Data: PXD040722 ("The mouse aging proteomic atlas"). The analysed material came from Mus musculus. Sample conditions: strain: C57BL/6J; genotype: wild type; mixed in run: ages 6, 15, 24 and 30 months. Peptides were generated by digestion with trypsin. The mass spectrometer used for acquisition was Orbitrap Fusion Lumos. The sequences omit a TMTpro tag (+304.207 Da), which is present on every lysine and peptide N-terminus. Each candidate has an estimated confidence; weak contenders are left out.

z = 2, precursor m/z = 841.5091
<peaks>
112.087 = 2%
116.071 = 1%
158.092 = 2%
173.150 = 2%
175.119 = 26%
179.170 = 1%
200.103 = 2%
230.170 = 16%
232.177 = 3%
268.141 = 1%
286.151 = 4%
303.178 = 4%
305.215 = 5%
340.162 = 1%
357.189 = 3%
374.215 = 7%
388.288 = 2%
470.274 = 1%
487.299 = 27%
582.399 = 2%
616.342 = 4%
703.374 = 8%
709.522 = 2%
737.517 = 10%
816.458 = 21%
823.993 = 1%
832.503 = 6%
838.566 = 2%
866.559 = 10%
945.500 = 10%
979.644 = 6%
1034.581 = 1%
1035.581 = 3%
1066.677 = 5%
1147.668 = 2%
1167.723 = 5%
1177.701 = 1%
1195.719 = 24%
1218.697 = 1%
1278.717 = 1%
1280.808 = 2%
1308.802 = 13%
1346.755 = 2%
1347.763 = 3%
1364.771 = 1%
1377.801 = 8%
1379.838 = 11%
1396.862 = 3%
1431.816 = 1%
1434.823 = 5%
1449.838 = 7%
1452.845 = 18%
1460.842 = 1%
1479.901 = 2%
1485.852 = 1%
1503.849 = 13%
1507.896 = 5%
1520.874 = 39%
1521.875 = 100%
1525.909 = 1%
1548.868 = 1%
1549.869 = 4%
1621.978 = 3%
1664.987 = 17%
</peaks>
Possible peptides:
1. KELSEIAQR	confident, 99%
Mods: only the fixed ones
Theoretical neutral mass: 1681.0020 Da
Intensity explained: 46%
Cleavages seen: 8 of 8
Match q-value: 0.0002
Marked peaks: 112.087 (Imm-R-NH3) | 158.092 (y1-NH3) | 175.119 (y1) | 200.103 (internal AQ) | 286.151 (y2-NH3) | 303.178 (y2) | 305.215 (tag ion) | 357.189 (y3-NH3) | 374.215 (y3) | 470.274 (y4-NH3) | 487.299 (y4) | 616.342 (y5) | 703.374 (y6) | 709.522 (a1) | 737.517 (b1) | 816.458 (y7) | 832.503 (p-H2O++) | 838.566 (a2) | 866.559 (b2) | 945.500 (y8) | 979.644 (b3) | 1066.677 (b4) | 1167.723 (a5) | 1177.701 (b5-H2O) | 1195.719 (b5) | 1280.808 (a6) | 1308.802 (b6) | 1379.838 (b7) | 1479.901 (a8) | 1507.896 (b8)